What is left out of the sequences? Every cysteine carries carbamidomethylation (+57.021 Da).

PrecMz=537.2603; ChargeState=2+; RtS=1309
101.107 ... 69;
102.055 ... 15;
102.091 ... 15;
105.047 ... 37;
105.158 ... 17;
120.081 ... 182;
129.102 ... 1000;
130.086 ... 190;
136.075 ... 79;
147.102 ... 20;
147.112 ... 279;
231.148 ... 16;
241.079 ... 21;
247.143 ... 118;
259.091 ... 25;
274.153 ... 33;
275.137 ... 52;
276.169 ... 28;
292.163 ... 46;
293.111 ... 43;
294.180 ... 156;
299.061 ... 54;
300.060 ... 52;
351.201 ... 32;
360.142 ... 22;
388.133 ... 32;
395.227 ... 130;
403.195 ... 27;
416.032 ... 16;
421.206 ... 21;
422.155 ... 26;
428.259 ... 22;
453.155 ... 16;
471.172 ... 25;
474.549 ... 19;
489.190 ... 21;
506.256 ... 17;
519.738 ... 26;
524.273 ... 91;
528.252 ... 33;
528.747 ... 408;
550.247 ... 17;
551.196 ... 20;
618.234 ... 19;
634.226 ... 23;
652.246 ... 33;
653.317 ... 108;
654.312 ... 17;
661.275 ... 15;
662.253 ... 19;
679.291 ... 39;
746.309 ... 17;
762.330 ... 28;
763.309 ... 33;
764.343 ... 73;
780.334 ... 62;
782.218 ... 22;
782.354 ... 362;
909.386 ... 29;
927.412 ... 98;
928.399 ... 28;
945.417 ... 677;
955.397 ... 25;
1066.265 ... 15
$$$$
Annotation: 101.11 [a1], 102.06 [imm E], 120.08 [imm F], 129.10 [y1-H2O], 130.09 [y1-NH3], 136.08 [imm Y], 147.11 [y1], 241.08 [internal EE-H2O], 259.09 [internal EE], 274.15 [b2-H2O], 275.14 [b2-NH3], 276.17 [y2-H2O], 292.16 [b2], 293.11 [internal YE], 294.18 [y2], 388.13 [internal EEE], 395.23 [y3], 403.20 [b3-H2O], 421.21 [b3], 422.16 [internal YEE], 506.26 [y4-H2O], 524.27 [y4], 528.25 [prec-H2O++], 528.75 [prec-NH3++], 550.25 [b4], 551.20 [internal YEEE], 653.32 [y5], 661.28 [b5-H2O], 679.29 [b5], 762.33 [b6-H2O], 763.31 [b6-NH3], 764.34 [y6-H2O], 780.33 [b6], 782.35 [y6], 909.39 [b7-H2O], 927.41 [b7], 928.40 [y7-NH3], 945.42 [y7]
Sequence: KYEEETFK
Reliability: almost certain
PTMs: none; Monoisotopic mass: 1072.5077 Da; Precursor mass error: -1.5 ppm; Matched intensity: 86%; Order not fixed by the main ion series: none

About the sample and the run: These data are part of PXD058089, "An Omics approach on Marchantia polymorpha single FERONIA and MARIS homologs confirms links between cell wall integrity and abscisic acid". Sample organism: Marchantia polymorpha. Experimental condition: run type: fraction series; material: thallus with rhizoids; pooled conditions: Tak-1, Tak-2, Mpfer-1, Mpmri-1; extract: strong cation exchange fractionation; fraction: SCX fraction 7. The protease used was trypsin. The spectra come from Q Exactive Plus, and fragmentation was by HCD.